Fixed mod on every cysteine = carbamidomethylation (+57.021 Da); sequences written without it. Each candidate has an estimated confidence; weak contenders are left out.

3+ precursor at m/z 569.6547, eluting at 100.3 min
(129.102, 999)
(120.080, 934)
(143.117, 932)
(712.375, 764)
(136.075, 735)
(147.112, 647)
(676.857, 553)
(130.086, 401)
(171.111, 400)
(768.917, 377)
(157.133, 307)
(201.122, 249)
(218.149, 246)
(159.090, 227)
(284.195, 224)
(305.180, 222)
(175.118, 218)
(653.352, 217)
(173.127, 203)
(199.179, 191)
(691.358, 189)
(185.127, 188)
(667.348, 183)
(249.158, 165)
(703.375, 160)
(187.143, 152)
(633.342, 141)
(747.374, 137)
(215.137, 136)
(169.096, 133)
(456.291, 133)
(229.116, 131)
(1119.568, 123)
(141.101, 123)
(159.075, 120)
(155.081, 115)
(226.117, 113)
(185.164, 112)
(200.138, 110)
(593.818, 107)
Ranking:
1) GIIASFSRALSEGLSAK (99%)
Modified residues: none
Error: +3.5 ppm
Share of listed intensity explained: 69%
Bonds covered: 8 of 16
Fragment assignments:
120.08	F immonium
129.10	y1-H2O
130.09	y1-NH3
143.12	a2
147.11	y1
157.13	int IA-CO
159.08	int AS
171.11	b2
185.13	int IA
200.14	y2-H2O
201.12	y2-NH3
218.15	y2
284.20	b3
305.18	y3
633.34	y12^2+
676.86	y13^2+
691.36	y7
703.38	y14-H2O^2+
712.38	y14^2+
768.92	y15^2+

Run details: Peptides were generated by digestion with trypsin. Instrument: Q Exactive Plus; fragmentation: HCD.